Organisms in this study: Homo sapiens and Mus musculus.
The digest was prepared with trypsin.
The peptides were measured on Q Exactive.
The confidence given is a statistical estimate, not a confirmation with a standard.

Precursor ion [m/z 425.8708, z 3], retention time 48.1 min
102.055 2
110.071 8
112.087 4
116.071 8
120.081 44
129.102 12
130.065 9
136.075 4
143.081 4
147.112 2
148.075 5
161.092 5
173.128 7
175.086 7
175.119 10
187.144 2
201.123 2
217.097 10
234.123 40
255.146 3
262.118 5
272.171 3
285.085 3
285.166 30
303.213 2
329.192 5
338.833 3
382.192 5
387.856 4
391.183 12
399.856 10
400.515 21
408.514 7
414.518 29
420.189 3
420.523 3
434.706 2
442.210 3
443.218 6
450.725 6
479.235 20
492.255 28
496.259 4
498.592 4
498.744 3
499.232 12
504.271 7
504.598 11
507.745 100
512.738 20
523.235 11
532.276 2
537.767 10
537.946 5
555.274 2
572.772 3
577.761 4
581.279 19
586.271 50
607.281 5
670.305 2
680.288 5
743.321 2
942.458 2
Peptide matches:
1. NFGGHRDYGPR (secure, 99%)
Monoisotopic mass: 1274.5905 Da; Mass error: +0.1 ppm; Matched intensity: 50%; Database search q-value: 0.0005; Measured neutral mass: 1274.591 Da; Order not shown by the fragments: none
Fragment matches: [(110.071, "imm H"), (112.087, "imm R-NH3"), (120.081, "imm F"), (136.075, "imm Y"), (175.119, "y1"), (234.123, "a2"), (255.146, "y2-NH3"), (262.118, "b2"), (272.171, "y2"), (329.192, "y3"), (338.833, "y9+++"), (382.192, "y6++"), (387.856, "y10+++"), (420.189, "prec-NH3+++"), (420.523, "prec-NH3+++ 13C"), (442.210, "y7-NH3++"), (450.725, "y7++"), (479.235, "y8++"), (492.255, "y4"), (498.744, "y9-H2O++"), (499.232, "y9-NH3++"), (507.745, "y9++"), (581.279, "y10++"), (607.281, "y5")]